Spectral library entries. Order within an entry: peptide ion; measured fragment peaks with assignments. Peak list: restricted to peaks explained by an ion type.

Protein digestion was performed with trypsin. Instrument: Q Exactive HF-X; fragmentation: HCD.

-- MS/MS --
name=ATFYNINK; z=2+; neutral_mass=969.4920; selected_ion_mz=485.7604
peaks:
[120.083,100] <immonium F>;
[129.104,20] <y1-H2O+>;
[130.089,4] <y1-NH3+>;
[136.078,17] <immonium Y>;
[145.099,47] <a2+>;
[147.115,10] <y1+>;
[155.084,6] <b2-H2O+>;
[173.095,29] <b2+>;
[200.142,6] <internal NI-CO>;
[221.132,25] <internal TF-CO>;
[228.138,8] <internal NI>;
[231.117,6] <internal TF-H2O>;
[244.132,7] <y2-NH3+>;
[249.127,5] <internal TF>;
[261.159,33] <y2+>;
[278.118,14] <internal YN>;
[283.148,20] <internal FY-CO>;
[302.155,10] <b3-H2O+>;
[311.143,9] <internal FY>;
[374.246,14] <y3+>;
[391.204,4] <y6-NH3++>;
[399.715,3] <y6++>;
[425.188,23] <internal FYN>;
[471.264,5] <y4-NH3+>;
[476.750,2] <precursor-H2O++>;
[488.289,32] <y4+>;
[634.326,3] <y5-NH3+>;
[651.355,53] <y5+>;
[781.394,2] <y6-NH3+>;
[798.426,46] <y6+>;
[899.477,5] <y7+>
Confidence: secure

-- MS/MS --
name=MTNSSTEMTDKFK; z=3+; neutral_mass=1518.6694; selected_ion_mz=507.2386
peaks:
[102.057,21] <immonium E>;
[104.055,100] <immonium M>;
[120.083,36] <immonium F>;
[129.104,98] <y1-H2O+>;
[130.088,36] <y1-NH3+>;
[147.115,71] <y1+>;
[205.103,45] <a2+>;
[233.099,20] <b2+>;
[294.185,19] <y2+>;
[422.281,19] <y3+>;
[587.290,13] <y10++>;
[638.361,32] <y5+>;
[644.308,21] <y11++>;
[686.313,11] <y12-NH3++>;
[694.832,21] <y12++>;
[769.400,33] <y6+>;
[898.448,22] <y7+>;
[999.494,20] <y8+>;
[1086.524,19] <y9+>;
[1173.560,17] <y10+>
Confidence: secure

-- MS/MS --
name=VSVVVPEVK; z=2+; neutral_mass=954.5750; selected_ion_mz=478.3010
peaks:
[129.104,5] <y1-H2O+>;
[130.088,2] <y1-NH3+>;
[147.115,8] <y1+>;
[159.115,44] <a2+>;
[169.100,7] <b2-H2O+>;
[171.152,18] <internal VV-CO>;
[187.110,39] <b2+>;
[199.147,16] <internal VV>;
[227.106,12] <internal PE>;
[246.185,22] <y2+>;
[268.169,25] <b3-H2O+>;
[286.181,18] <b3+>;
[298.217,2] <internal VVV>;
[326.175,18] <internal VPE>;
[367.239,3] <b4-H2O+>;
[375.229,2] <y3+>;
[385.251,10] <b4+>;
[425.248,5] <internal VVPE>;
[454.272,3] <y4-H2O+>;
[472.283,100] <y4+>;
[553.343,3] <y5-H2O+>;
[571.353,41] <y5+>;
[670.423,47] <y6+>;
[769.493,25] <y7+>;
[838.514,3] <y8-H2O+>;
[856.527,29] <y8+>
Confidence: secure

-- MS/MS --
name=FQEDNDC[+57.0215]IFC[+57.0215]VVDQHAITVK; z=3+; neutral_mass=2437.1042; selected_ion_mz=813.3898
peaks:
[120.083,100] <immonium F>;
[129.104,13] <y1-H2O+>;
[130.088,8] <y1-NH3+>;
[133.045,7] <immonium C(cam)>;
[147.115,19] <y1+>;
[246.185,9] <y2+>;
[276.138,37] <b2+>;
[347.234,16] <y3+>;
[405.181,4] <b3+>;
[460.321,6] <y4+>;
[531.359,8] <y5+>;
[635.345,4] <y11++>;
[668.418,6] <y6+>;
[708.880,9] <y12++>;
[765.422,4] <y13++>;
[796.481,9] <y7+>;
[845.448,5] <y14++>;
[911.508,16] <y8+>;
[1010.581,18] <y9+>;
[1082.013,7] <y18++>;
[1109.656,12] <y10+>;
[1269.682,11] <y11+>;
[1416.749,12] <y12+>
Confidence: secure

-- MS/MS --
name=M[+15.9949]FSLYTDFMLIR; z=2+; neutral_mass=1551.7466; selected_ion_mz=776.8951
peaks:
[104.055,10] <immonium M>;
[120.083,42] <immonium F>;
[136.077,34] <immonium Y>;
[175.122,29] <y1+>;
[199.184,25] <internal LI-CO>;
[201.126,10] <internal SL>;
[227.179,25] <internal LI>;
[267.120,94] <a2+>;
[288.206,7] <y2+>;
[295.115,100] <b2+>;
[318.148,14] <b3-CH4SO+>;
[364.137,40] <b3-H2O+>;
[382.147,47] <b3+>;
[401.289,7] <y3+>;
[477.222,23] <b4-H2O+>;
[515.303,22] <y4-NH3+>;
[532.331,10] <y4+>;
[679.408,30] <y5+>;
[767.893,9] <precursor-H2O++>;
[794.440,24] <y6+>;
[895.483,67] <y7+>;
[1058.549,98] <y8+>;
[1171.622,40] <y9+>;
[1241.646,8] <y10-NH3+>;
[1258.669,71] <y10+>
Confidence: secure